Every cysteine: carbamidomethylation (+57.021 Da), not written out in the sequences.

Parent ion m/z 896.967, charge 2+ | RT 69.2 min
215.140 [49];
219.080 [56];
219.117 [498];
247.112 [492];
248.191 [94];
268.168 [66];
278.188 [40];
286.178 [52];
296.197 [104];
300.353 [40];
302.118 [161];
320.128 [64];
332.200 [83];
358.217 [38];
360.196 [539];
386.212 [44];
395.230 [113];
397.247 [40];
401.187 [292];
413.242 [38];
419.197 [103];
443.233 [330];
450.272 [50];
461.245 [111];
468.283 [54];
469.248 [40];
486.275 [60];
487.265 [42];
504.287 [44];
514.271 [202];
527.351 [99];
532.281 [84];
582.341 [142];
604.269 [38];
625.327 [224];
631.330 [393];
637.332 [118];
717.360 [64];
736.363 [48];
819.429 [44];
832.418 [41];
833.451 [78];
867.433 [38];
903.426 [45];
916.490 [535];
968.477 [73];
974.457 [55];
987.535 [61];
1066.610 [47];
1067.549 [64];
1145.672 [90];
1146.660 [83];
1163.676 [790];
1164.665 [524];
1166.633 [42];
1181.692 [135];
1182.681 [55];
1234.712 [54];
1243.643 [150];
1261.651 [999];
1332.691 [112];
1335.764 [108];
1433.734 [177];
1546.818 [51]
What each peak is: 248.191 y2 | 625.327 y5 | 867.433 y7 | 968.477 y8 | 1067.549 y9 | 1261.651 y11 | 631.330 y11++ | 1332.691 y12 | 1433.734 y13 | 1546.818 y14 | 247.112 b2 | 360.196 b3 | 461.245 b4 | 532.281 b5 | 527.351 y5-H3PO4 | 736.363 y6-NH3 | 1163.676 y11-H3PO4 | 1243.643 y11-H2O | 582.341 y11-H3PO4++ | 1234.712 y12-H3PO4 | 1335.764 y13-H3PO4 | 296.197 b3-CH4SO | 397.247 b4-CH4SO | 443.233 b4-H2O | 468.283 b5-CH4SO | 514.271 b5-H2O | 219.117 a2 | 332.200 a3 | 504.287 a5 | 215.140 IT internal | 268.168 ITA-H2O internal | 286.178 ITA internal | 395.230 PPVT internal | 637.332 PPVTNQ internal
ID: M[+15.9949]VITAPPVTNQPVT[+79.9663]PK[+4.0251] - 0.99
PTMs: oxidation on M1, phosphorylation on T14 and a SILAC label on K16 | Explained intensity: 69% | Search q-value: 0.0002 | Protein match: Transcription initiation factor TFIID subunit 8 (TAF8, Q7Z7C8) | Position in protein: 117-132 | Species: Homo sapiens | Observed mass: 1791.919 Da

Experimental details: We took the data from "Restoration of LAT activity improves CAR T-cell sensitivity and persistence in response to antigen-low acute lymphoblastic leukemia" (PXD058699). Taxon: Homo sapiens. Sample conditions: strain: Jurkat (CD22BBz CAR clone) co-incubated with NALM6; material: cells; time: 15 min co-incubation; extract: phosphopeptides (TiO2 and Fe-NTA enrichment); fraction: high pH fraction 11. Protease: trypsin. Setup: Q Exactive HF-X, HCD.